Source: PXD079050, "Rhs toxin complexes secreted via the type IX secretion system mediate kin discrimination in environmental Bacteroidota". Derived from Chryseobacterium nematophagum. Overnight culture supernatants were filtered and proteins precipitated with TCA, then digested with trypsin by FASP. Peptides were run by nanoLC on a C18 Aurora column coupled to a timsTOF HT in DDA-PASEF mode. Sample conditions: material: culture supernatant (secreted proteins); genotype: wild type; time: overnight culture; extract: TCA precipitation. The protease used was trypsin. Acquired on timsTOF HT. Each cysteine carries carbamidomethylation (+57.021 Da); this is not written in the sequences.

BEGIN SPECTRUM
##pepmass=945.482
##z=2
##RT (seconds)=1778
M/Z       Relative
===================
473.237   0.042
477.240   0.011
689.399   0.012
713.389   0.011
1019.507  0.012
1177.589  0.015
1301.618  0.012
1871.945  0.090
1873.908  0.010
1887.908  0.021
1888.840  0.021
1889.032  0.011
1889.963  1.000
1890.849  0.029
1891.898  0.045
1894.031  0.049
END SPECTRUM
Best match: ELNKEVASNSELVQSSR
Estimated confidence: fairly high, 90%
Could also be: nothing close
Monoisotopic mass: 1888.9490 Da
Cleavages seen: 4 of 16
Protein: Keratin, type I cytoskeletal 16 (KRT16, P08779)
Location: 314-330
Measured neutral mass: 1888.949 Da
Peptide ends: one end was not made by the enzyme
Labelled peaks: y4 at 477.240, y6 at 689.399, b6 at 713.389, y9 at 1019.507, y11 at 1177.589, p at 1889.963